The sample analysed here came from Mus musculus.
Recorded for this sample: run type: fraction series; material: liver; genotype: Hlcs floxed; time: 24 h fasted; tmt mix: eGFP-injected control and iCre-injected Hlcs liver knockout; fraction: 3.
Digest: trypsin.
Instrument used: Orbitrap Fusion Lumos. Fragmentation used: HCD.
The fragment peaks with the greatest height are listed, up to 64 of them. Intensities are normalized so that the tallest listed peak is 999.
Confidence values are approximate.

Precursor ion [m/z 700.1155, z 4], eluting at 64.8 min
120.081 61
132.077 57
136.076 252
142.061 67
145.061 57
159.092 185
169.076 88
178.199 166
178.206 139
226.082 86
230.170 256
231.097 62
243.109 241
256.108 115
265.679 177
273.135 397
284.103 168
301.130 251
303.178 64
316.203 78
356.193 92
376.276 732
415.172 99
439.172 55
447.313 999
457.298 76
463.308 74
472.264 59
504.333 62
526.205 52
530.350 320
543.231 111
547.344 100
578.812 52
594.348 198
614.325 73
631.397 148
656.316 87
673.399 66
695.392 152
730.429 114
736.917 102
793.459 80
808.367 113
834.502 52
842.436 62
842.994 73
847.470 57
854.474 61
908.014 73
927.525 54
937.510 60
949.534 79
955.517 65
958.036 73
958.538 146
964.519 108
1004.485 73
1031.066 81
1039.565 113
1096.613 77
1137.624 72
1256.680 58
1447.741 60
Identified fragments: y1 = 376.276; y2 = 447.313; y3 = 594.348; y4 = 695.392; b2 = 301.130; b3 = 415.172; b4 = 543.231; b5 = 656.316; y3-CH4SO = 530.350; y4-CH4SO = 631.397; y6-CH4SO = 847.470; b2-NH3 = 284.103; b4-NH3 = 526.205; a2 = 273.135; int. TE = 231.097; int. NQ = 243.109; int. NQL = 356.193; immonium Y = 136.076; immonium W = 159.092; whole tag = 230.170
Rank 1: NWNQLYTEVLGRPTTLSETM(ox)AK(tmt)
Match confidence: strong, 90%
Close rivals: none
Mods: oxidation on M20 and a TMT 6/10/11-plex tag on K22; Molecular formula: C120[13C]4H198N31[15N]O39S; Theoretical neutral mass: 2796.4319 Da; Mass error: +0.3 ppm; Share of listed intensity explained: 57%; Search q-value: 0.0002; Stretches of unproven order: N1-W2, Y6-E18